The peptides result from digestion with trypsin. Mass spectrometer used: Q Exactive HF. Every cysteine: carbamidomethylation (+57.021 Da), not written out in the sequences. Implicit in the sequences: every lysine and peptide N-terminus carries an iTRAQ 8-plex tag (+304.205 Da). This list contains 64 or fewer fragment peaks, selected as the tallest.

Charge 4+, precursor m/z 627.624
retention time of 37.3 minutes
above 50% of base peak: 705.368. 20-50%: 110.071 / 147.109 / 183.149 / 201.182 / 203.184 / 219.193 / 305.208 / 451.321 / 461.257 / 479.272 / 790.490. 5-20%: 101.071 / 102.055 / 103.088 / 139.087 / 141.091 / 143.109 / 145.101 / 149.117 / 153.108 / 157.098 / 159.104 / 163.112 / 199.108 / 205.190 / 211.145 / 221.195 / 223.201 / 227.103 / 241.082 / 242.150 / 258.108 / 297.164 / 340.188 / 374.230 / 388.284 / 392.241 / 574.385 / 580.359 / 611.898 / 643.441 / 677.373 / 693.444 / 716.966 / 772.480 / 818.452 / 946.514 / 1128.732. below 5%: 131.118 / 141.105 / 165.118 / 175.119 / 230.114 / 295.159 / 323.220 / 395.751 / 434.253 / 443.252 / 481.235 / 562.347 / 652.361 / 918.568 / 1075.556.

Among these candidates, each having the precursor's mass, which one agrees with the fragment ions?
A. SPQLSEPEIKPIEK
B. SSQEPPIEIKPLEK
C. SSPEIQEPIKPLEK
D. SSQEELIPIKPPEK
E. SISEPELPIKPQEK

SSPEIQEPIKPLEK, option C.

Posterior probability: 0.99
Fragment assignments: 101.071 (imm(Q)), 102.055 (imm(E)), 183.149 (PI-CO internal), 199.108 (PE-CO internal), 211.145 (PI internal), 227.103 (PE internal), 230.114 (QE-CO internal), 242.150 (IQ internal), 258.108 (QE internal), 340.188 (PEI internal), 392.241 (b1), 395.751 (y4++), 451.321 (y1), 461.257 (b2-H2O), 479.272 (b2), 562.347 (y2-H2O), 580.359 (y2), 611.898 (y5++), 643.441 (PIK internal), 677.373 (a4), 693.444 (y3), 705.368 (b4), 716.966 (y7++), 772.480 (y4-H2O), 790.490 (y4), 818.452 (b5), 946.514 (b6), 1075.556 (b7)